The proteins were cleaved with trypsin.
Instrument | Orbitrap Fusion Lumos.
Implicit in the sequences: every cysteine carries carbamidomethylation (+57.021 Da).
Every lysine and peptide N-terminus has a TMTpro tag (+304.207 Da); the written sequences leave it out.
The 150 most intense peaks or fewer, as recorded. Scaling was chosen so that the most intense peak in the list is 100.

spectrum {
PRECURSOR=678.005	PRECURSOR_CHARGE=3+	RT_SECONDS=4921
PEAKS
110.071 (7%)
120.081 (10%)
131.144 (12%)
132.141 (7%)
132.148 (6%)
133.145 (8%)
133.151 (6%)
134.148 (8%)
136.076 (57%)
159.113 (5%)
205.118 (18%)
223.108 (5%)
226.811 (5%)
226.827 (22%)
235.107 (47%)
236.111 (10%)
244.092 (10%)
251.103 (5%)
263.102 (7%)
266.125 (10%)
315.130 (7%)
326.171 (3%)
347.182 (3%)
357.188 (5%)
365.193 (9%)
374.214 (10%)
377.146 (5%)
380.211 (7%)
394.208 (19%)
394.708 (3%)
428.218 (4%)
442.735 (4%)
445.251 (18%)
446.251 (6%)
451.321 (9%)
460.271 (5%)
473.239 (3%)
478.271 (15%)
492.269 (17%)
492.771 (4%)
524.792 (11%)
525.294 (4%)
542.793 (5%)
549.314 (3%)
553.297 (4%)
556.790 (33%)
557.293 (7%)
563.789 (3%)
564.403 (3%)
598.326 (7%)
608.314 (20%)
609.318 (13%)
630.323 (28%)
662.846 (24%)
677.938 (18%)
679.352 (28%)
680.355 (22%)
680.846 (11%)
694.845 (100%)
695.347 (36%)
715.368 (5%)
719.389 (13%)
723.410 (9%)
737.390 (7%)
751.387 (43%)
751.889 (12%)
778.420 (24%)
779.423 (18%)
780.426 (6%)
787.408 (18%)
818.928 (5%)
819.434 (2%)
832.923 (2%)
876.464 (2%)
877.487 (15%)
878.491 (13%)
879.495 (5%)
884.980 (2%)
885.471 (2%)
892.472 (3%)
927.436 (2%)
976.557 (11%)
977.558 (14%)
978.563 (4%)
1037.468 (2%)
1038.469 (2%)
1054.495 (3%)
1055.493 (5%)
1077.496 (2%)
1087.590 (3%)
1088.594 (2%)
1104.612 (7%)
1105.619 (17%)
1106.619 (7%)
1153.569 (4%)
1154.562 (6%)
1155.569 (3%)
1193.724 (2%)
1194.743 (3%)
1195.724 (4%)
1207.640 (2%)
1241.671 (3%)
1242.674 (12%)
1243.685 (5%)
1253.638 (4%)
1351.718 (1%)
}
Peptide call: M[Oxidation]TPHPVEFELYYSV
Match probability: 0.99
Modified residues: oxidation on M1
Observed mass: 2030.993 Da
Order taken from the database: M1-T2, P3-H4, S13-V14
Peak identities: [(110.07, "immonium H"), (120.08, "immonium F"), (131.14, "tag reporter"), (132.14, "tag reporter"), (132.15, "tag reporter"), (133.15, "tag reporter"), (133.15, "tag reporter"), (134.15, "tag reporter"), (136.08, "immonium Y"), (205.12, "y2"), (223.11, "internal-YS-CO"), (251.10, "internal-YS"), (326.17, "internal-PVE"), (394.21, "b4^2+"), (394.71, "b4^2+ M+1"), (442.74, "b5^2+"), (473.24, "internal-PVEF"), (492.27, "b6^2+"), (492.77, "b6^2+ M+1"), (553.30, "b2"), (556.79, "b7^2+"), (557.29, "b7^2+ M+1"), (630.32, "b8^2+"), (694.85, "b9^2+"), (695.35, "b9^2+ M+1"), (715.37, "internal-PVEFEL"), (723.41, "b4-CH4SO"), (751.39, "b10^2+"), (751.89, "b10^2+ M+1"), (787.41, "b4"), (832.92, "b11^2+")]